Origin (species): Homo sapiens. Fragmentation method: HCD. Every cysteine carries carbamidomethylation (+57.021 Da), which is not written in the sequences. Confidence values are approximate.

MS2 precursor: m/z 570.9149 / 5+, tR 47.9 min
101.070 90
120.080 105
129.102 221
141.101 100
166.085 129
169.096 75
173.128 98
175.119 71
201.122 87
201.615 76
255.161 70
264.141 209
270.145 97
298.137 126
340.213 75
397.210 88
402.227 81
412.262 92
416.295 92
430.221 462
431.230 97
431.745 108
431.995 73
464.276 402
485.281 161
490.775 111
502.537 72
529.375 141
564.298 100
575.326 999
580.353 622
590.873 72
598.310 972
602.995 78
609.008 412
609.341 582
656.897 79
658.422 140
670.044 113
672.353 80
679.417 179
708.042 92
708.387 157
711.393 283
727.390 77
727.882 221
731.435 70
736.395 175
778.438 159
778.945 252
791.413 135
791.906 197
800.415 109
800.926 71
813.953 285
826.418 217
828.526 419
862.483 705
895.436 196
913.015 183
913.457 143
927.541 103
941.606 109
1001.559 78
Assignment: RCIPALDSLTPANEDQKIGIEIIKR (prob. 99%)
Modifications: only the fixed ones
Formula: C123H212N36O39S
Calculated monoisotopic mass: 2849.5433 Da
Error: -1.8 ppm
Matched intensity: 63%
Cleavages seen: 17 of 24
From protein: 60 kDa heat shock protein, mitochondrial (HSPD1, P10809)
Location: 446-470
Order taken from the database: R1-I3, N13-E14, D15-K17, G19-I20, I23-K24
Annotated peaks:
575.33 y15+++
598.31 b5
862.48 y15++
609.34 y16+++ M+1
430.22 b3
828.53 y7
609.01 y16+++
813.95 y14++
711.39 b6
778.95 y13++ M+1
826.42 b7
264.14 b4++
895.44 b8-H2O
913.02 y16++
778.44 y13++
913.46 b8
529.38 y4
658.42 y5
941.61 y8
564.30 b10++
141.10 internal-PA-CO
173.13 internal-SL-CO
270.15 internal-TPA
416.30 y3
101.07 imm. Q
201.12 internal-SL
402.23 a3
656.90 y11++
169.10 internal-PA
590.87 y10-NH3++
175.12 y1